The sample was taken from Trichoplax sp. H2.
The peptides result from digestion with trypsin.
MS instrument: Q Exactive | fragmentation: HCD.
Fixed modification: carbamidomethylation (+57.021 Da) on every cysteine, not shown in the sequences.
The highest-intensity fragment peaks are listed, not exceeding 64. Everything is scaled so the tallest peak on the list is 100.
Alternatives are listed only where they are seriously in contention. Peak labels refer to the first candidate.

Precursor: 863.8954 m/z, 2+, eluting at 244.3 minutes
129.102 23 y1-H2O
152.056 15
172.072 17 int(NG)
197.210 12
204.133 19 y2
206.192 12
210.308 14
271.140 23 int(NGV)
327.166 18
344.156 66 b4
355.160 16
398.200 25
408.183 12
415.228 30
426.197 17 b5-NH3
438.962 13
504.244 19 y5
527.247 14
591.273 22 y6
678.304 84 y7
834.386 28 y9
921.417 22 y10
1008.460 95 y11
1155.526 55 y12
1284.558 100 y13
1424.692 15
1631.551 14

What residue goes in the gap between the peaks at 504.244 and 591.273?
The spacing comes out at 87.029. That corresponds to serine (S), residue mass 87.032.

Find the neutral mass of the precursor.
1725.776 Da, obtained as 2 × (m/z − 1.00728).

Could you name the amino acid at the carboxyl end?
Lysine, written K.

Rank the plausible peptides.
1. ATNGVEFSSGVSSNDAGK | confident, 99%

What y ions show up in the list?
y2, y5, y6, y7, y9, y10, y11, y12 and y13.

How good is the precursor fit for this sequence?
The error is -2.5 ppm relative to the theoretical m/z of 863.8976.

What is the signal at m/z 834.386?
At m/z 834.386: y9, corresponding to the last 9 residues (GVSSNDAGK), charge 1+.